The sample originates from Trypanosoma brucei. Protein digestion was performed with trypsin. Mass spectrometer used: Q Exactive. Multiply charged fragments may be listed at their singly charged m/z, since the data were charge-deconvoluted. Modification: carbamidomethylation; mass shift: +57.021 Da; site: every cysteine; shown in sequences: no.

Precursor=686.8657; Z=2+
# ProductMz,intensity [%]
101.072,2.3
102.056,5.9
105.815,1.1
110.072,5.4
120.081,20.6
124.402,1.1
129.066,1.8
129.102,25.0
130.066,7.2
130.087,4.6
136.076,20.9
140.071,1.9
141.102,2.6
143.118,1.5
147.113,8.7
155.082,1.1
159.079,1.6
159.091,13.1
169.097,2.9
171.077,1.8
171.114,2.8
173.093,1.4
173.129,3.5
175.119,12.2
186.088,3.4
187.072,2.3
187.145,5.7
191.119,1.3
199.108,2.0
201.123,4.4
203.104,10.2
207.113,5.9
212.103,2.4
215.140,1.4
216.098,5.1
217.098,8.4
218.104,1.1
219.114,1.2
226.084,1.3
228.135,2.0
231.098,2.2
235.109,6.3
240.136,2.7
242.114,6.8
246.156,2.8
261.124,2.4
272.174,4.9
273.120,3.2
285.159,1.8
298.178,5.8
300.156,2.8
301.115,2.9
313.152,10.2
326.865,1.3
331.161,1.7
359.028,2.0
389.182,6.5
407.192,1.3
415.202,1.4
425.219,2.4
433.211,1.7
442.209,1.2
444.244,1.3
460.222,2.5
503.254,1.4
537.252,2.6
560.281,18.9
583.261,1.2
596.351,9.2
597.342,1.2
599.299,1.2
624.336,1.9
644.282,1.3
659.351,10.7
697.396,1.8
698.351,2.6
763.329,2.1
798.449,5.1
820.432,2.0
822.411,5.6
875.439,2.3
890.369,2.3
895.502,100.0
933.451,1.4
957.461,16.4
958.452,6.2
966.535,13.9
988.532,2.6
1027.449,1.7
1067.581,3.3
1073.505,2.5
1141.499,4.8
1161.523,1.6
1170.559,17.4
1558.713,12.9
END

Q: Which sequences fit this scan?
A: FSATAPTTPNLPR
Assignment confidence: confident, 99%

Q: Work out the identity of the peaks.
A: y1+ (175.119) | y2+ (272.174) | y5+ (596.351) | y6+ (697.396) | y7+ (798.449) | y8+ (895.502) | y9+ (966.535) | y10+ (1067.581) | b2+ (235.109) | b4+ (407.192) | b2-H2O+ (217.098) | b4-H2O+ (389.182) | b5-H2O+ (460.222) | a2+ (207.113) | internal-PTT (300.156) | internal-TPN (313.152) | internal-SATA (331.161) | internal-PTTPNL (624.336) | imm F (120.081)

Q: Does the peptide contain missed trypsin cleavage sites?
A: None.

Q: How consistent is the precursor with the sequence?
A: Calculation gives m/z 686.8646, hence an error of +1.6 ppm.

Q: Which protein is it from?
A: Cilia- and flagella-associated protein 91 (CFAP91, Q386N1), residues 52 to 64.